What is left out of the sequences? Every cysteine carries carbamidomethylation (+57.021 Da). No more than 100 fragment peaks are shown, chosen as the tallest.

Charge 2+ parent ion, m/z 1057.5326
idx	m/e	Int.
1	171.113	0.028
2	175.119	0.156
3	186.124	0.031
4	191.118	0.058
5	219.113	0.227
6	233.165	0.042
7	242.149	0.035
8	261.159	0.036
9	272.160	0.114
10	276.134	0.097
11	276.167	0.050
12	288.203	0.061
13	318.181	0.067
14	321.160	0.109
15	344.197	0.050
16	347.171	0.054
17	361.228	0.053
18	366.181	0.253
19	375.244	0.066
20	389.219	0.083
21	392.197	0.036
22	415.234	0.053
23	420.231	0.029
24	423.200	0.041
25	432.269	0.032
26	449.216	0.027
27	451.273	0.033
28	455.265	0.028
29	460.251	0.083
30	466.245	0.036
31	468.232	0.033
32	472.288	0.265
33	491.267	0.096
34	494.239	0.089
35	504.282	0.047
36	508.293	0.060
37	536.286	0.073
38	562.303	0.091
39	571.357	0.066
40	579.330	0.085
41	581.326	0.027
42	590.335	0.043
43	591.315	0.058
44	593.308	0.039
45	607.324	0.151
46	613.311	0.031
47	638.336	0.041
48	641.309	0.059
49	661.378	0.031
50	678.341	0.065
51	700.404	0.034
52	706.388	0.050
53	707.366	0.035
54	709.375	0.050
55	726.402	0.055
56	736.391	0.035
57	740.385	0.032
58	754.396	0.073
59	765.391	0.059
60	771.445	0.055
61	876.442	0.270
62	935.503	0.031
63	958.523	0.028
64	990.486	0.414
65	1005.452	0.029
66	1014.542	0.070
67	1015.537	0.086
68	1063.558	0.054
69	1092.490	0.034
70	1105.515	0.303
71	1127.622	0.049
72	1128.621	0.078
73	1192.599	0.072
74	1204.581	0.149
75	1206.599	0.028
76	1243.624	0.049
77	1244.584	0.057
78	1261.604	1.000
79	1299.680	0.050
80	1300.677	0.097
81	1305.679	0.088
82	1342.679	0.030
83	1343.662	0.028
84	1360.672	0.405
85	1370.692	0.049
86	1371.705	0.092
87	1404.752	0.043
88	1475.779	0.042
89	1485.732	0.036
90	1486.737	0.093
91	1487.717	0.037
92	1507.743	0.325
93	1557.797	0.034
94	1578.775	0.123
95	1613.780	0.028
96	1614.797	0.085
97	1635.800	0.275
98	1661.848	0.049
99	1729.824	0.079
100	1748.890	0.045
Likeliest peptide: FAFLGAFVGVDNPTSSEVTR
Match confidence: 99%
Chemical formula: C96H144N24O30
Calculated mass: 2113.0480 Da
Precursor mass error: +1.2 ppm
Explained intensity: 58%
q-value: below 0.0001
Source protein: Oxidoreductase (FRAAL2257, Q0RNI2)
Position in protein: 269-288
Protein's organism: Frankia alni
Residues the ladder does not order: F1-A2, P13-T14, E17-V18
Fragment ions: y1+ = 175.119 | y2+ = 276.167 | y4+ = 504.282 | y5+ = 591.315 | y6+ = 678.341 | y8+ = 876.442 | y9+ = 990.486 | y10+ = 1105.515 | y11+ = 1204.581 | y12+ = 1261.604 | y13+ = 1360.672 | y14+ = 1507.743 | y15+ = 1578.775 | y16+ = 1635.800 | y17+ = 1748.890 | b2+ = 219.113 | b3+ = 366.181 | b5+ = 536.286 | b6+ = 607.324 | b7+ = 754.396 | y12-NH3+ = 1244.584 | a2+ = 191.118 | a5+ = 508.293 | a6+ = 579.330 | a7+ = 726.402 | internal-LG = 171.113 | internal-FL-CO = 233.165 | internal-LGA = 242.149 | internal-FL = 261.159 | internal-GAF = 276.134 | internal-FLG = 318.181 | internal-AFLG = 389.219

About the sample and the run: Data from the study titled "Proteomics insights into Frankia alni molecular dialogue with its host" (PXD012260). Species of origin: Frankia alni ACN14a. Recorded for this sample: strain: ACN14a. Proteins were digested with trypsin. These spectra were measured on Q Exactive.